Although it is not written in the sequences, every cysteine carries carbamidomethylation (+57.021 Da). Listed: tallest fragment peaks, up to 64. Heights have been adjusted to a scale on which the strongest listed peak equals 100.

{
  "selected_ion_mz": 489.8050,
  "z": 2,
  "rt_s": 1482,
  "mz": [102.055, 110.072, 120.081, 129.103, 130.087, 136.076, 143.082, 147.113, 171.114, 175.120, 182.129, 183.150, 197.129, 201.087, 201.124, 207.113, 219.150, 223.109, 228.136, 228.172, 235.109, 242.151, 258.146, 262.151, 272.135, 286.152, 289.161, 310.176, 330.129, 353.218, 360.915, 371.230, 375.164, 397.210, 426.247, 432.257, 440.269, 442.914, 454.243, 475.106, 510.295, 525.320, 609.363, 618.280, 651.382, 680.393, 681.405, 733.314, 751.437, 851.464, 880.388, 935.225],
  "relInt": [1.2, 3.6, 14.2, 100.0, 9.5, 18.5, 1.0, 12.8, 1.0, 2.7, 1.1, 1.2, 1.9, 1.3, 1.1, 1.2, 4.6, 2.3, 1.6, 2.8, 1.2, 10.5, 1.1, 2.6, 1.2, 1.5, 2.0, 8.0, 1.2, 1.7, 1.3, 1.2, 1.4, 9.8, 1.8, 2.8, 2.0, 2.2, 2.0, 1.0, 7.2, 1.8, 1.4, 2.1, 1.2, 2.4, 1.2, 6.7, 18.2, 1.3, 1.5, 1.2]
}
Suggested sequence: VKAAVISYK 0.99
Mods: none | Chemical formula: C46H79N11O12 | Theoretical neutral mass: 977.5910 Da | Mass error: +4.6 ppm | Backbone bonds with an ion: 8 of 8 | Protein match: Lipoprotein (TPHV1_70014, A0A0B7H2G2) | Location: 96-104 | Measured neutral mass: 977.595 Da
Peaks accounted for: 129.103 -> y1-H2O; 136.076 -> Y immonium; 751.437 -> y7; 147.113 -> y1; 242.151 -> internal-AAV; 397.210 -> y3; 130.087 -> y1-NH3; 310.176 -> y2; 510.295 -> y4; 228.172 -> b2; 680.393 -> y6; 440.269 -> y8²⁺; 353.218 -> b4-NH3; 609.363 -> y5; 371.230 -> internal-AVIS

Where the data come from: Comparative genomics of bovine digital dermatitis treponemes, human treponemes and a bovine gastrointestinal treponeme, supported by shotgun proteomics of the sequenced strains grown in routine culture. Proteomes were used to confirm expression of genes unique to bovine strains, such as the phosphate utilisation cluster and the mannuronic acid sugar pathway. The sample: material: cell pellet. Digestion: trypsin. Note that the instrument was Q Exactive.